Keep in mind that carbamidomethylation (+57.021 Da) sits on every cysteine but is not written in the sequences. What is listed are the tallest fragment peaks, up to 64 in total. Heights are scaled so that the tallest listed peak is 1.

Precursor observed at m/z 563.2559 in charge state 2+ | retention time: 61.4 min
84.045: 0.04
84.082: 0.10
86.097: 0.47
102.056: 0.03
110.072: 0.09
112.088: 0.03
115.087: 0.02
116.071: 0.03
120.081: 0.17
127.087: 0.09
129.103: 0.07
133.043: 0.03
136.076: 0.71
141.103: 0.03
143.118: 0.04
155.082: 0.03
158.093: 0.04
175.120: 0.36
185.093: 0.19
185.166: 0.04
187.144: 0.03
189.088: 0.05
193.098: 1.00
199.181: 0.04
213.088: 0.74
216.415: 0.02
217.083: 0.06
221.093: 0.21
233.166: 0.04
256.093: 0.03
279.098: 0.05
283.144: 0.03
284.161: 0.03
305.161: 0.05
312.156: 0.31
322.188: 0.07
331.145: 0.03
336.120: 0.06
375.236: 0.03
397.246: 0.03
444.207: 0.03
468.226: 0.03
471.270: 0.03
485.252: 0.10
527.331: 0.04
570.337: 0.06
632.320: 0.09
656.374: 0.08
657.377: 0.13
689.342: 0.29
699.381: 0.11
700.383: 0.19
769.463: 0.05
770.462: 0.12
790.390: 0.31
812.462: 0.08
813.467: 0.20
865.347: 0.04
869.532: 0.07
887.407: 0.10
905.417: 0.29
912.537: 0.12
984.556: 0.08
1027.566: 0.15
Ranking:
- GYDTGFYFR | 99%
Share of listed intensity explained: 49%
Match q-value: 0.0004
Observed mass: 1124.497 Da
Labelled peaks:
175.120: y1
322.188: y2
485.252: y3
632.320: y4
689.342: y5
790.390: y6
905.417: y7
221.093: b2
336.120: b3
158.093: y1-17
305.161: y2-17
468.226: y3-17
887.407: y7-18
444.207: y7-18^2
193.098: a2
189.088: internal DT-28
217.083: internal DT
279.098: internal YD
112.088: R-17 immonium
120.081: F immonium
136.076: Y immonium

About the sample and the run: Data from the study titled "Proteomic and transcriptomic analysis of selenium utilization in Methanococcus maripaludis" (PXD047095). Taxon: Methanococcus maripaludis. Experimental condition: strain: JJ (DSM 2067); genome: CP026606; material: cells; medium: McSe medium. Digestion: trypsin. Recorded with HCD fragmentation (instrument: Q Exactive).